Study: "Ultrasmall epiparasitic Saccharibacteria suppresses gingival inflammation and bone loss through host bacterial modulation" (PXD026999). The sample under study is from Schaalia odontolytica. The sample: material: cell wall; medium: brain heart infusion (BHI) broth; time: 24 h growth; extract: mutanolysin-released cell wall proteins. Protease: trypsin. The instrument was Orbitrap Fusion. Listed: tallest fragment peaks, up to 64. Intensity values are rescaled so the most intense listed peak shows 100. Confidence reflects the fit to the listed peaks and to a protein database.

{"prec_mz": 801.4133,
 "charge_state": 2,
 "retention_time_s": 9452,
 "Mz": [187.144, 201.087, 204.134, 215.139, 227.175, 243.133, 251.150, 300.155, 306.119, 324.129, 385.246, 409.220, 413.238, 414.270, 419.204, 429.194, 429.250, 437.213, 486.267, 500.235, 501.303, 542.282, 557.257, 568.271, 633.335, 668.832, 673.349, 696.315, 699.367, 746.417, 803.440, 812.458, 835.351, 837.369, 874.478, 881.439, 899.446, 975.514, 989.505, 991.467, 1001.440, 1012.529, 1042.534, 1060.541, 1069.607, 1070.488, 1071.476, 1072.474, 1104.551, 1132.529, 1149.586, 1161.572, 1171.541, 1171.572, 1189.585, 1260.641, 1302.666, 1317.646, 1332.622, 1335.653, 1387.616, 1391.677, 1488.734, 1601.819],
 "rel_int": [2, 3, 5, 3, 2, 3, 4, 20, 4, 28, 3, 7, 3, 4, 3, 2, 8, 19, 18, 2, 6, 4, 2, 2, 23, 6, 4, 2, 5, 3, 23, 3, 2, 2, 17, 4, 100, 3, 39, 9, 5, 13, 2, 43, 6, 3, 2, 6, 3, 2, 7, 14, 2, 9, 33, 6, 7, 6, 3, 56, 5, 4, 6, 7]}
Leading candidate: LPMVGISDDEVSALR - 0.90
Modifications: none | Molecular formula: C68H116N18O24S | Theoretical neutral mass: 1600.8131 Da | Precursor error: -0.6 ppm | Matched intensity: 9% | Observed mass: 1600.812 Da | Order not shown by the fragments: S7-R15
Marked peaks:
- y9, 991.467
- y10, 1104.551
- y11, 1161.572
- y12, 1260.641
- y13, 1391.677
- y14, 1488.734
- y4-NH3, 429.250
- precursor, 1601.819